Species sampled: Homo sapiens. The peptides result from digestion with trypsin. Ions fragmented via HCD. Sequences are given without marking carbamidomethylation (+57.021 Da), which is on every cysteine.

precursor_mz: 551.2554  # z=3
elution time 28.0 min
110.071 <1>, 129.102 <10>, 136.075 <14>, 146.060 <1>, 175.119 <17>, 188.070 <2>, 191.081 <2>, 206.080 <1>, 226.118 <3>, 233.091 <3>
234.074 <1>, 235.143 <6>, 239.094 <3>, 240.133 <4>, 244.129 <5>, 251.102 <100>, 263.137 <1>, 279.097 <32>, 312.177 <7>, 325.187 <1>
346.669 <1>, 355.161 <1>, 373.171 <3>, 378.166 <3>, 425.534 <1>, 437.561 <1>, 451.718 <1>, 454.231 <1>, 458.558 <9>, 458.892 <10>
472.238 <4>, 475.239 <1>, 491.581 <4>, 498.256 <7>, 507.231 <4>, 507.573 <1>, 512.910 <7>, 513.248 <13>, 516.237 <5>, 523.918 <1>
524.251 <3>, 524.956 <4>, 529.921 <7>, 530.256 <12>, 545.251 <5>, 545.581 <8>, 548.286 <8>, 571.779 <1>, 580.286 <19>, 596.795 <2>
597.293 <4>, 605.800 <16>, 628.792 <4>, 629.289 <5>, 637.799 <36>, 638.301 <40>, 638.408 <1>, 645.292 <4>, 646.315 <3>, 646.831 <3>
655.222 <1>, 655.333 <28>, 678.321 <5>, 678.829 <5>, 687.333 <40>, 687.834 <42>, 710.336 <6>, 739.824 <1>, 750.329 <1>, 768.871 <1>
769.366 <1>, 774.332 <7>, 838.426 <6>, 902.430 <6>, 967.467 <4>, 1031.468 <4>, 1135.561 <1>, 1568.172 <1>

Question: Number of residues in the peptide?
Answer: 12 residues long.

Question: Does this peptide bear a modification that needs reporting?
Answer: Affirmative: oxidation on M9.

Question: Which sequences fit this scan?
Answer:
1) DYVDKEKEM(+15.99)WHR: confident, 99%

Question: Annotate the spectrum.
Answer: 175.119 [y(1)] | 312.177 [y(2)] | 498.256 [y(3)] | 645.292 [y(4)] | 774.332 [y(5)] | 902.430 [y(6)] | 451.718 [y(6)++] | 1031.468 [y(7)] | 516.237 [y(7)++] | 580.286 [y(8)++] | 637.799 [y(9)++] | 425.534 [y(9)+++] | 687.333 [y(10)++] | 458.558 [y(10)+++] | 768.871 [y(11)++] | 512.910 [y(11)+++] | 279.097 [b(2)] | 378.166 [b(3)] | 750.329 [b(6)] | 710.336 [y(5)-CH4SO] | 838.426 [y(6)-CH4SO] | 967.467 [y(7)-CH4SO] | 507.231 [y(7)-H2O++] | 548.286 [y(8)-CH4SO++] | 571.779 [y(8)-NH3++] | 605.800 [y(9)-CH4SO++] | 628.792 [y(9)-H2O++] | 629.289 [y(9)-NH3++] | 655.333 [y(10)-CH4SO++] | 251.102 [a(2)] | 529.921 [parent-CH4SO+++] | 545.251 [parent-H2O+++] | 545.581 [parent-NH3+++] | 235.143 [int(YV-CO)] | 244.129 [int(DK)] | 263.137 [int(YV)] | 355.161 [int(DKE-H2O)] | 373.171 [int(DKE)] | 472.238 [int(VDKE)] | 110.071 [H immonium] | 136.075 [Y immonium] | 458.892 [y(10)+++ isotope] | 513.248 [y(11)+++ isotope] | 530.256 [parent-CH4SO+++ isotope] | 638.301 [y(9)++ isotope] | 687.834 [y(10)++ isotope]